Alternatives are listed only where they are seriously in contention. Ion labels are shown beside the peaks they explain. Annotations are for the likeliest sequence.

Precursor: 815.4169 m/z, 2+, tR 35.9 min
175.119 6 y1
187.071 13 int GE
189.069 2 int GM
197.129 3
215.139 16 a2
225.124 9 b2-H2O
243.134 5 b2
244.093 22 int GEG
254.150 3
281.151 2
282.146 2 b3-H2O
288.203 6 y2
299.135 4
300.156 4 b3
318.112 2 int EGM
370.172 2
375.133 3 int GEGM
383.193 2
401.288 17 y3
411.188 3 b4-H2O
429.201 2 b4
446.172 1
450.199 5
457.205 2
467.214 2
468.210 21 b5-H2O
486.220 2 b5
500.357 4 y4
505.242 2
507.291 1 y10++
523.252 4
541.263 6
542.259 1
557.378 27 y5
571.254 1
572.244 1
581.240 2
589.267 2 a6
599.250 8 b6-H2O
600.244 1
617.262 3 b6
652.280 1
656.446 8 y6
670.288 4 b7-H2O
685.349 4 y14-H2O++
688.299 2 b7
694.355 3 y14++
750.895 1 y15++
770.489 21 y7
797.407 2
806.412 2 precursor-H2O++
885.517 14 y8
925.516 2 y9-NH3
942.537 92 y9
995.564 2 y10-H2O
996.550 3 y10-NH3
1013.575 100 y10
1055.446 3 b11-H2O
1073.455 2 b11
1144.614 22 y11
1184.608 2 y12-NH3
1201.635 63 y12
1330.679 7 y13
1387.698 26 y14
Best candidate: ELGEGMAGDNVGVLLR
Probability correct: 99%
Next best: none
Formula: C68H116N20O24S
Monoisotopic mass: 1628.8192 Da
Precursor error: +0.0 ppm
Matched intensity: 92%
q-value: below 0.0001
Protein's organism: Ferrimicrobium acidiphilum

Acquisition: Biological source: Ferrimicrobium acidiphilum DSM 19497. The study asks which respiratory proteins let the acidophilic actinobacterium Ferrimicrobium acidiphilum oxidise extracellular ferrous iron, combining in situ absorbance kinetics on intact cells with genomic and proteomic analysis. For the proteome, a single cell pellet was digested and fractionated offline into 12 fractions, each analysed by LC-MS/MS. Experimental condition: strain: DSM 19497; material: cells. Digestion protease: trypsin. Fragmentation: HCD; instrument: Orbitrap Fusion.